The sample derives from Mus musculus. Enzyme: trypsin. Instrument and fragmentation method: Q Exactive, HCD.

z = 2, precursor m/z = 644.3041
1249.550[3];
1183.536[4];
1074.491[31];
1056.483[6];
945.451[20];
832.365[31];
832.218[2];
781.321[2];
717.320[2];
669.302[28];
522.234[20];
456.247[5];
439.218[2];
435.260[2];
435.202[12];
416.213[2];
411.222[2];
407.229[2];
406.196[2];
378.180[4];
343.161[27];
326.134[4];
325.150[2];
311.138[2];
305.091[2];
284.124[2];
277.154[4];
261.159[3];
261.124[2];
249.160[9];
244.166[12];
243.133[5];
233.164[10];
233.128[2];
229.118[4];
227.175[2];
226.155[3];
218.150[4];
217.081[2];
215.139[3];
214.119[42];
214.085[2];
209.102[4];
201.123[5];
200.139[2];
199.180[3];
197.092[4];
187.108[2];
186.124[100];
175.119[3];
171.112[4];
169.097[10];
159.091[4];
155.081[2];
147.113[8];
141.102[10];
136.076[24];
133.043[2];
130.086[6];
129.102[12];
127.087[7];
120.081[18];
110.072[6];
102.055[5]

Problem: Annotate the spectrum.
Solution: 147.113 [y(1) +K], 218.150 [y(2) +A], 378.180 [y(3) +C[+57.0215]], 435.202 [y(4) +G], 522.234 [y(5) +S], 669.302 [y(6) +F], 832.365 [y(7) +Y], 945.451 [y(8) +L], 1074.491 [y(9) +E], 214.119 [b(2) +NV], 343.161 [b(3) +E], 456.247 [b(4) +L], 129.102 [y(1)-18], 130.086 [y(1)-17], 200.139 [y(2)-18], 201.123 [y(2)-17], 1056.483 [y(9)-18], 197.092 [b(2)-17], 325.150 [b(3)-18], 326.134 [b(3)-17], 439.218 [b(4)-17], 186.124 [a(2)], 215.139 [int(EL-28)], 229.118 [int(VE)], 243.133 [int(EL)], 249.160 [int(LY-28)], 277.154 [int(LY)], 305.091 [int(SGC[+57.0215])], 311.138 [int(YF)], 406.196 [int(ELY)], 102.055 [imm. E], 120.081 [imm. F], 133.043 [imm. C(cam)], 136.076 [imm. Y]

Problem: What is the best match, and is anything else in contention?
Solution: NVELYFSGC[+57.0215]AK
Match confidence: 0.99
Runners-up: none close

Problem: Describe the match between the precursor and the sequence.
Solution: Referenced to the computed m/z of 644.3055, the error is -2.2 ppm.

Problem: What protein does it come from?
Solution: DNA (cytosine-5)-methyltransferase 1 (Dnmt1, P13864), residues 436 to 446.

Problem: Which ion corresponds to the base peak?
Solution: Assignment for m/z 186.124: a(2), i.e. the first 2 residues (NV), charge 1+, minus CO.